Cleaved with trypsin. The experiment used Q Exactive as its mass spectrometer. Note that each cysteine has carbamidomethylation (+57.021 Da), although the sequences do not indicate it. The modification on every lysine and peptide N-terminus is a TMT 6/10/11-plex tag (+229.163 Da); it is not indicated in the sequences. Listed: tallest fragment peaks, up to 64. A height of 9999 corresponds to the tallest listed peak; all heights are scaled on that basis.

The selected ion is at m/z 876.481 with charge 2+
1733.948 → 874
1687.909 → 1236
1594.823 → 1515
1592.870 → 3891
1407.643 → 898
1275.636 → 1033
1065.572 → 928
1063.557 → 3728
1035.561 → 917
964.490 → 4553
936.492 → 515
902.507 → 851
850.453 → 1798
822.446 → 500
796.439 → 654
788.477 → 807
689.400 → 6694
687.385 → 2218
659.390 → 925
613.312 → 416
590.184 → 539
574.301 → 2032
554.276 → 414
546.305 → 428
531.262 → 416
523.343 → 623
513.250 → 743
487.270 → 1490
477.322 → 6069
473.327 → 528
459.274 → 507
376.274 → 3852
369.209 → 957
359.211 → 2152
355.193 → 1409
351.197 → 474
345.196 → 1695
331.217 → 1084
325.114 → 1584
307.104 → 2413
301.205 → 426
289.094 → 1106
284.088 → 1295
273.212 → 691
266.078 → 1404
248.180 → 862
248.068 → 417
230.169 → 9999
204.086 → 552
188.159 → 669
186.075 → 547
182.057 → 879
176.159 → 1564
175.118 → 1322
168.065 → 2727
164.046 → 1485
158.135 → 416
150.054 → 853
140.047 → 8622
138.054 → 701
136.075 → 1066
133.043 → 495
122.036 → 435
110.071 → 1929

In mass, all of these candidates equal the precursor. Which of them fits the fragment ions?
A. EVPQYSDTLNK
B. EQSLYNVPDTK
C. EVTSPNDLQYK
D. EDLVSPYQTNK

The answer is B, EQSLYNVPDTK.

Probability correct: 0.99
Identified fragments: y1 +K at 376.274; y2 +T at 477.322; y4 +PD at 689.400; y6 +NV at 902.507; y7 +Y at 1065.572; b1 +E at 359.211; b2 +Q at 487.270; b3 +S at 574.301; b4 +L at 687.385; b5 +Y at 850.453; b6 +N at 964.490; b7 +V at 1063.557; b9 +PD at 1275.636; a1 at 331.217; a2 at 459.274; a3 at 546.305; a4 at 659.390; a6 at 936.492; a7 at 1035.561; Y immonium at 136.075; tag ion at 230.169